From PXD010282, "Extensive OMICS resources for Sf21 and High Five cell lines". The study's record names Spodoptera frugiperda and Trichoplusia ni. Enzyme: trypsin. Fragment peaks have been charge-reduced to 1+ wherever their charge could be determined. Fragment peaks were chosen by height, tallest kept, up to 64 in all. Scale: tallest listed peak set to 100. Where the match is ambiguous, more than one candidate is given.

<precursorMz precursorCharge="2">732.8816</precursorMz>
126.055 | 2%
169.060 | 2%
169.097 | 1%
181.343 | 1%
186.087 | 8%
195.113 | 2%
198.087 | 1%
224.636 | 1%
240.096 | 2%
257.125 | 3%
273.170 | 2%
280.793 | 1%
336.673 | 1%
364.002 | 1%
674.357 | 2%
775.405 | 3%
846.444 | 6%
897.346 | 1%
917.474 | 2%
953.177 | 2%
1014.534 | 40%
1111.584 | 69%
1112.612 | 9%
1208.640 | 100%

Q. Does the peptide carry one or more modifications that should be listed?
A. No, none.

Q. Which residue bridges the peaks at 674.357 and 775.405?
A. Measured gap 101.048 versus residue mass 101.048: a match to threonine (T).

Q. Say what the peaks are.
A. y(12) 1208.640, y(11) 1111.584, y(10) 1014.534, b(2) 186.087, y(8) 846.444, b(3) 257.125, y(7) 775.405, y(9) 917.474, b(2)-NH3 169.060, b(3)-NH3 240.096, PP internal 195.113, y(6) 674.357, AP internal 169.097

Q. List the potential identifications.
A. NAAPPPAATTAQAQR [0.99]

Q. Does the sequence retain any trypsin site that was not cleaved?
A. There are none.

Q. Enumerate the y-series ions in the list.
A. y6, y7, y8, y9, y10, y11 and y12.

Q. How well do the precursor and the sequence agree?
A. The computed m/z is 732.8813; the error is therefore +0.4 ppm.

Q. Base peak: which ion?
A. The peak at m/z 1208.640 is assigned to y(12), which represents the last 12 residues (PPPAATTAQAQR), charge 1+.